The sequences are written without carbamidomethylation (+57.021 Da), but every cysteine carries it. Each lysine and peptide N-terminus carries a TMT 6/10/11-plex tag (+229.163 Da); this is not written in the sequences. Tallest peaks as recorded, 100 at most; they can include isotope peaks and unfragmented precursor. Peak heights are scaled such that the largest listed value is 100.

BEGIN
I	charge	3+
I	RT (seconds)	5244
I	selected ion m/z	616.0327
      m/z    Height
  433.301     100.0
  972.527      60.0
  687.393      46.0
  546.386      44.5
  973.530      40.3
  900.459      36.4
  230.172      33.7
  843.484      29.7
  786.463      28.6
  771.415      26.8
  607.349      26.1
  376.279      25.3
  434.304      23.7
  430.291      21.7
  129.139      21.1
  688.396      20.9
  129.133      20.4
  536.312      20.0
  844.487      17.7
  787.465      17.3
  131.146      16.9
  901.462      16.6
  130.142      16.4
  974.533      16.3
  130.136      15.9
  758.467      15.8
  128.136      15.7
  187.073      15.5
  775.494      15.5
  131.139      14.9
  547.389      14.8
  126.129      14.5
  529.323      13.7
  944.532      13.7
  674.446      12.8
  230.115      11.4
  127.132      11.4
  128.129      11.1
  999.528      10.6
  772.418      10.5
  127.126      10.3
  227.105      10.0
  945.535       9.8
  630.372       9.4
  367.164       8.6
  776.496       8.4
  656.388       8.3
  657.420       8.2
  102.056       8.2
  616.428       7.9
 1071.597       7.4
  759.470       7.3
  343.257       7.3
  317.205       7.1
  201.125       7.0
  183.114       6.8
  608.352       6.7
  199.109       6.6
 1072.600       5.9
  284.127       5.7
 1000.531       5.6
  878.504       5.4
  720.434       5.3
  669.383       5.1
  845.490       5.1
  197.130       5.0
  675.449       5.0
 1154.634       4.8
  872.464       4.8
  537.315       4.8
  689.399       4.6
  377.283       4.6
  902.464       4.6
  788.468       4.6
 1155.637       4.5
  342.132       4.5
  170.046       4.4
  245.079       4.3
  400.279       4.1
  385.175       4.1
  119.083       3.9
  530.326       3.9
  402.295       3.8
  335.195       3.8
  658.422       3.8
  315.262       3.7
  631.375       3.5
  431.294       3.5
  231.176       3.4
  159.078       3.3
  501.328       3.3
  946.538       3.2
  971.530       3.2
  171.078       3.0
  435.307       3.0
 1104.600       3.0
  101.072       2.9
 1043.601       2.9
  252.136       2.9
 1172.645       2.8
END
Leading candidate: IGETGVGEVTQIGK (prob. 0.99)
Monoisotopic mass: 1845.0613 Da; Mass error: +8.1 ppm; Backbone bonds with an ion: 13 of 13; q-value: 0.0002; Protein match: MOSC domain containing protein (Dhaf_1402, B8FNT3); Precursor neutral mass: 1845.076 Da
Fragment matches: 433.301: y2+, 972.527: b8+, 687.393: b5+, 546.386: y3+, 973.530: b8+ M+1, 230.172: cleaved tag, 843.484: b7+, 786.463: b6+, 376.279: y1+, 434.304: y2+ M+1, 129.139: tag reporter, 688.396: b5+ M+1, 129.133: tag reporter, 844.487: b7+ M+1, 787.465: b6+ M+1, 131.146: tag reporter, 130.142: tag reporter, 974.533: b8+ M+2, 130.136: tag reporter, 758.467: y5-NH3+, 128.136: tag reporter, 187.073: int(GE), 775.494: y5+, 131.139: tag reporter, 547.389: y3+ M+1, 126.129: tag reporter, 529.323: b3+, 944.532: a8+, 674.446: y4+, 230.115: int(TQ), 127.132: tag reporter, 128.129: tag reporter, 127.126: tag reporter, 945.535: a8+ M+1, 630.372: b4+, 776.496: y5+ M+1, 657.420: y4-NH3+, 102.056: immonium E, 1071.597: b9+, 759.470: y5-NH3+ M+1, 343.257: b1+, 201.125: int(VT), 183.114: int(VT-H2O), 1072.600: b9+ M+1, 669.383: b5-H2O+, 845.490: b7+ M+2, 675.449: y4+ M+1, 1154.634: b10-H2O+, 689.399: b5+ M+2, 377.283: y1+ M+1, 788.468: b6+ M+2, 1155.637: b10-H2O+ M+1, 400.279: b2+, 530.326: b3+ M+1, 658.422: y4-NH3+ M+1, 315.262: a1+, 631.375: b4+ M+1, 231.176: cleaved tag M+1, 159.078: int(TG), 501.328: a3+, 946.538: a8+ M+2, 435.307: y2+ M+2, 101.072: immonium Q, 1043.601: y8-NH3+, 1172.645: b10+

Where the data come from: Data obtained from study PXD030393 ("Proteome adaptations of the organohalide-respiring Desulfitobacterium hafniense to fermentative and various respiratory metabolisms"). The origin of the sample is Desulfitobacterium hafniense DCB-2. Experimental condition: strain: DCB-2; material: cells; extract: OFF-Gel peptide fraction; fraction: 01. The proteins had been digested by trypsin. MS instrument: Orbitrap Fusion Lumos | fragmentation: HCD.